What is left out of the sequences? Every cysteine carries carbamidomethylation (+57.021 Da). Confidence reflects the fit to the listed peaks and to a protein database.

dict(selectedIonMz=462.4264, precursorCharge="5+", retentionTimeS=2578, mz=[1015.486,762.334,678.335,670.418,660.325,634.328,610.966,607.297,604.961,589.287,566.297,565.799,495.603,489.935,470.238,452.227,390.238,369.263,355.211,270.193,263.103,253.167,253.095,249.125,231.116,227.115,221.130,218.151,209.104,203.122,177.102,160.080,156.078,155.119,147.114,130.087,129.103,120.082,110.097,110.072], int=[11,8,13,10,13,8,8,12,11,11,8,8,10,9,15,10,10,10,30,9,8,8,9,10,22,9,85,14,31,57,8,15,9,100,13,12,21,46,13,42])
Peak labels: 147.11 (y1 +K), 218.15 (y2 +A), 355.21 (y3 +H), 470.24 (y4 +N(deam)), 607.30 (y5 +H), 678.34 (y6 +A), 495.60 (y13^3+), 231.12 (b2 +VM), 129.10 (y1-H2O), 130.09 (y1-NH3), 452.23 (y4-H2O), 203.12 (a2), 369.26 (IRV internal), 110.07 (immonium H), 120.08 (immonium F)
Leading candidate: VMTFDDDIRVPFGHAHN(deam)HAK
Confidence in the match: 90%
Chemical formula: C102H150N30O30S | Calculated monoisotopic mass: 2307.0855 Da | Mass error: +4.4 ppm | Backbone bonds with an ion: 8 of 19 | From protein: Armadillo repeat-containing protein 6 (ARMC6, Q6NXE6) | Residues: 248-267 | Taxon: Homo sapiens | Precursor neutral mass: 2307.096 Da

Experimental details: The origin of the sample is Homo sapiens. Digest: trypsin. Fragmentation = HCD.